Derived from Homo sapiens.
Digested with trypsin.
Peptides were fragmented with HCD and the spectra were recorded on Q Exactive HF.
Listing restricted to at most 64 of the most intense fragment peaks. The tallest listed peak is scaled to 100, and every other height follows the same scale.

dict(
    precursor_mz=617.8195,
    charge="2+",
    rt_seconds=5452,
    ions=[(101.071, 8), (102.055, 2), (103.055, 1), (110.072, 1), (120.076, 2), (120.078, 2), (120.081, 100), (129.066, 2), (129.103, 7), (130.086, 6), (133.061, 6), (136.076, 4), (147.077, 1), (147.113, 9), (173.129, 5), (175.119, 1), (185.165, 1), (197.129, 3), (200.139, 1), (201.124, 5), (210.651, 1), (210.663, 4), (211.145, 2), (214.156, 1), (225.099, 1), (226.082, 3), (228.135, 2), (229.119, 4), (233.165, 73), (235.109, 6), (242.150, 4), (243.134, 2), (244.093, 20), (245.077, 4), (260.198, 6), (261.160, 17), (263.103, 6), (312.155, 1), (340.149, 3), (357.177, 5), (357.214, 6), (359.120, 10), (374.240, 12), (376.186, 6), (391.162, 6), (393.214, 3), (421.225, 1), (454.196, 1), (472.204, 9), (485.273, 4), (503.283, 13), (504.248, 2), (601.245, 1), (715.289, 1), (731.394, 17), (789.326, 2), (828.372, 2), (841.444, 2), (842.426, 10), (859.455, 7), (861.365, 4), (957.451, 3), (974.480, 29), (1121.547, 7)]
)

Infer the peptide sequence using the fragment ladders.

The neutral mass is 1233.624 Da for the 2+ precursor at m/z 617.8195.

y series (read from the C-terminus; start 19.018, water plus a proton):
y1 147.113: +128.095 = K
y2 260.198: +113.085 = L/I
y3 374.240: +114.042 = N
y4 503.283: +129.043 = E
y6 731.394: +228.111 = perhaps D + L/I, or E + V, or M + P (order unknown)
y7 859.455: +128.061 = Q
y8 974.480: +115.025 = D
y9 1121.547: +147.067 = F
What remains between the final y ion and the whole peptide (MH+)? 113.08 = L/I

b series, N-terminal residue first, counted from a proton (1.007):
b2 261.160: +260.153 = perhaps F + L/I (order unknown)
b3 376.186: +115.026 = D
b4 504.248: +128.062 = Q

So far the sequence reads LFDQ[228.111 Da]ENLK, with masses in place of the unread parts. Any L could be I.

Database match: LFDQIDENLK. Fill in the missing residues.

228.111 = ID (calculated 228.111)
The peptide's calculated mass is 1233.624 Da.

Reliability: 99%
Assigned peaks:
101.071	imm(Q)
102.055	imm(E)
120.081	imm(F)
129.103	y1-H2O
130.086	y1-NH3
147.113	y1
200.139	int. NL-CO
201.124	int. ID-CO
214.156	int. QI-CO
228.135	int. NL
229.119	int. ID
233.165	a2
235.109	int. FD-CO
242.150	int. QI
244.093	int. DQ
245.077	int. DE
260.198	y2
261.160	b2
263.103	int. FD
357.177	int. DQI
357.214	y3-NH3
359.120	int. DEN
374.240	y3
376.186	b3
391.162	int. FDQ
421.225	y7-H2O++
472.204	int. DQID
485.273	y4-H2O
503.283	y4
504.248	b4
731.394	y6
841.444	y7-H2O
842.426	y7-NH3
859.455	y7
957.451	y8-NH3
974.480	y8
1121.547	y9